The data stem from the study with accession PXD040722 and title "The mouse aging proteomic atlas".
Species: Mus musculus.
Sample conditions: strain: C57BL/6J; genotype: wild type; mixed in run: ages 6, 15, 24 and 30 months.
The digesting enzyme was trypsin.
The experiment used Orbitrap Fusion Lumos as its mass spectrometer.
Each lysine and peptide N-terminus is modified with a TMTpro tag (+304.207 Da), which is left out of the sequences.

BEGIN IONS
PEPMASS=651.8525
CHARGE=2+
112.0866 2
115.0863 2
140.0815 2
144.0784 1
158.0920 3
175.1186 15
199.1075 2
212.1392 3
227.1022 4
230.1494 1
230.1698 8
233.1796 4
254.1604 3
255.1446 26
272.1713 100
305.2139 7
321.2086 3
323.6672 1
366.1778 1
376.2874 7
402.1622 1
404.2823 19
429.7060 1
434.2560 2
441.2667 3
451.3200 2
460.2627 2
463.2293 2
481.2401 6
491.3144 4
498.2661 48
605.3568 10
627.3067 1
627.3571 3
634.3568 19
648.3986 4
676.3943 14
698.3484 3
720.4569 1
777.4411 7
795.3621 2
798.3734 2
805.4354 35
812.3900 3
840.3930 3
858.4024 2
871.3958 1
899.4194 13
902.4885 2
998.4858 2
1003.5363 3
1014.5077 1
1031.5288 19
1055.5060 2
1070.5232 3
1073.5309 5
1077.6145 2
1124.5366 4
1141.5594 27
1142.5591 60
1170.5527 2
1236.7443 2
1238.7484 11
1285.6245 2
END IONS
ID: VSNAEPEPR - 99%
Chemical formula: C49[13C]7H92N14[15N]2O19 | Error: +0.3 ppm | Explained intensity: 65% | Cleavages seen: 8 of 8 | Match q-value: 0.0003 | Protein's organism: Mus musculus | Measured neutral mass: 1301.690 Da
Peak identities: y1 +R at 175.1186, y2 +P at 272.1713, y4 +PE at 498.2661, y5 +E at 627.3067, y6 +A at 698.3484, y7 +N at 812.3900, y8 +S at 899.4194, b1 +V at 404.2823, b2 +S at 491.3144, b3 +N at 605.3568, b4 +A at 676.3943, b5 +E at 805.4354, b6 +P at 902.4885, b7 +E at 1031.5288, y1-17 at 158.0920, y2-18 at 254.1604, y2-17 at 255.1446, y4-17 at 481.2401, y7-17 at 795.3621, b7-17 at 1014.5077, a1 at 376.2874, a4 at 648.3986, a5 at 777.4411, a7 at 1003.5363, int EP-28 at 199.1075, int EP at 227.1022, int SNAE at 402.1622, R-17 immonium at 112.0866, intact tag at 305.2139